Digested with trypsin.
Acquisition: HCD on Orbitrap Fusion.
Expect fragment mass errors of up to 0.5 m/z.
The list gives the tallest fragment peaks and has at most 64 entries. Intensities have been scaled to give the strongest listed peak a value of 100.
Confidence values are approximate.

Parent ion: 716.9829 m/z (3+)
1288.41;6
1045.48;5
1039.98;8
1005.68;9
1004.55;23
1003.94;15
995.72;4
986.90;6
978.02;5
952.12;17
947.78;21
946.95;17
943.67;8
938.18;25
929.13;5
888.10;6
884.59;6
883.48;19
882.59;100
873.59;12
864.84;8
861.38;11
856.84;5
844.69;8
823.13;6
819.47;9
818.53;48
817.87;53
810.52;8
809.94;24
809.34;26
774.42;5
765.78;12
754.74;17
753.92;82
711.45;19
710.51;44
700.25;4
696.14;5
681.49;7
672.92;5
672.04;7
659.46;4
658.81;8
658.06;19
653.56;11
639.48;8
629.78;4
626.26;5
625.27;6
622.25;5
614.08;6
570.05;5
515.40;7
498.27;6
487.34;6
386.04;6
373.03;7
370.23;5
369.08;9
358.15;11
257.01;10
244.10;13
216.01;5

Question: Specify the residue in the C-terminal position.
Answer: Residue: lysine (K).

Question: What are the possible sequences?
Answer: {"AANEEQSNNSSRPSGSGEAEK": "near certain"}

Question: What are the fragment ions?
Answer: y9 = 861.38; y13^2+ = 653.56; y14^2+ = 710.51; y15^2+ = 753.92; y16^2+ = 817.87; y17^2+ = 882.59; y18^2+ = 946.95; y19^2+ = 1003.94; b3 = 257.01; b4 = 386.04; b10 = 1045.48; b12 = 1288.41; b15^2+ = 765.78; y17-18^2+ = 873.59; b5-17 = 498.27; b6-18 = 625.27; a4 = 358.15; y11^3+ or b4-17 = 369.08

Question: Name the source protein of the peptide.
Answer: Lysine-specific demethylase JMJ27 (JMJ27, Q8VYB9), residues 618 to 638 (shared; other genes: 4).